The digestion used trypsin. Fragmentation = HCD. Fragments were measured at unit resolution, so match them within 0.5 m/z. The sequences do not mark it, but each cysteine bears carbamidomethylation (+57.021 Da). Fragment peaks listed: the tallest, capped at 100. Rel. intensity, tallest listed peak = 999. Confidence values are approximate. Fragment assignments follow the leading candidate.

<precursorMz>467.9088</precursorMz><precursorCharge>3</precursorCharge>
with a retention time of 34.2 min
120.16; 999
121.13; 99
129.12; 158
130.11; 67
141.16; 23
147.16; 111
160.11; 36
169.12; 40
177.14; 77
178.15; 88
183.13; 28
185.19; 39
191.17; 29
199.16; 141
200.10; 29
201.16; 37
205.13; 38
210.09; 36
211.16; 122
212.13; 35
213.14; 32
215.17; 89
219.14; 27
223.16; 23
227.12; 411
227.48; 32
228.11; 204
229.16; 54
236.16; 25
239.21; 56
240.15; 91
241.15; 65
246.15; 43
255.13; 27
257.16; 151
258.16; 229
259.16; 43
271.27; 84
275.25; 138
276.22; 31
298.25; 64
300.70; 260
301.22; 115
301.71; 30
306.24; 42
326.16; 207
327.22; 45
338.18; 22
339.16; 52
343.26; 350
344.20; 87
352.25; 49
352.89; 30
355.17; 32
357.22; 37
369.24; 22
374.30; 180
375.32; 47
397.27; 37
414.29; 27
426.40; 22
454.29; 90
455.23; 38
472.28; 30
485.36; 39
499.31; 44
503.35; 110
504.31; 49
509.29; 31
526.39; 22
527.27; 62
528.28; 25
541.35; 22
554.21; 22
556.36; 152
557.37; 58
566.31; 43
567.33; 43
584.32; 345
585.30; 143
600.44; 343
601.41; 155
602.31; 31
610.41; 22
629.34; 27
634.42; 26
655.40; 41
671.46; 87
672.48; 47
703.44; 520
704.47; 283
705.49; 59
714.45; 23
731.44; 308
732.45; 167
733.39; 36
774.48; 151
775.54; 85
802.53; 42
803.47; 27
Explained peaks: 147.16: y1 | 275.25: y2 | 374.30: y3 | 503.35: y4 | 600.44: y5 | 300.70: y5++ | 671.46: y6 | 343.26: b3 | 527.27: b5 | 584.32: b6 | 731.44: b7 | 802.53: b8 | 129.12: y1-H2O | 257.16: y2-H2O | 258.16: y2-NH3 | 485.36: y4-H2O | 211.16: b2-NH3 | 326.16: b3-NH3 | 509.29: b5-H2O | 120.16: imm F | 375.32: y3 M+1 | 504.31: y4 M+1 | 528.28: b5 M+1 | 585.30: b6 M+1 | 601.41: y5 M+1 | 672.48: y6 M+1 | 732.45: b7 M+1 | 803.47: b8 M+1
Leading candidate: ARDPSGFAPEVQK (0.99)
Chemical formula: C61H96N18O20; Calculated mass: 1400.7048 Da; Matched intensity: 51%; Backbone bonds with an ion: 9 of 12; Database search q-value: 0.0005; Measured neutral mass: 1400.705 Da; Termini: one end was not made by the enzyme; Order not fixed by the main ion series: A1-D3, P4-S5